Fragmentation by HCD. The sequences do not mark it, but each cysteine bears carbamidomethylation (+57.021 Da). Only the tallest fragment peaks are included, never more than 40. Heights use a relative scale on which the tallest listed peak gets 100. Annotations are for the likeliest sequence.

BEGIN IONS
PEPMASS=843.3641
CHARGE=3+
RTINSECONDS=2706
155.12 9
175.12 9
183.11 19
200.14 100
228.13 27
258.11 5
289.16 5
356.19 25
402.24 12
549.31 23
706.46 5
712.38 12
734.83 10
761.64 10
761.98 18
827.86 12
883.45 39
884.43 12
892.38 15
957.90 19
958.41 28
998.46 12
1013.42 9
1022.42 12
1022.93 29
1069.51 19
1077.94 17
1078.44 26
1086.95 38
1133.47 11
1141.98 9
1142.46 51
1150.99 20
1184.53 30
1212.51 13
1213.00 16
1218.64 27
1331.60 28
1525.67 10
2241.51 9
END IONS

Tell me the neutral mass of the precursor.
The expression (m/z − 1.00728) × 3 evaluates to 2527.070 Da.

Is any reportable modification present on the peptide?
No, there is none to report.

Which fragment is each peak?
200.14: a2 | 1142.46: y19-NH3^2 | 883.45: y7 | 1086.95: y18^2 | 1184.53: y10 | 958.41: y16^2 13C | 1331.60: y11 | 228.13: b2 | 1078.44: y18-NH3^2 | 356.19: b3 | 549.31: y4 | 1150.99: y19^2 | 957.90: y16^2 | 1069.51: y9 | 1077.94: y18-H2O^2 | 892.38: y15^2 | 712.38: y5 | 1022.42: y17^2 | 827.86: y14^2 | 998.46: y8 | 402.24: y3 | 734.83: y12^2 | 1525.67: y13 | 1013.42: y17-H2O^2 | 175.12: y1 | 1141.98: y19-H2O^2 | 289.16: y2 | 258.11: internal-QE

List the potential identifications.
  NLQEEMEEGHFDADGNYFLNR [99%]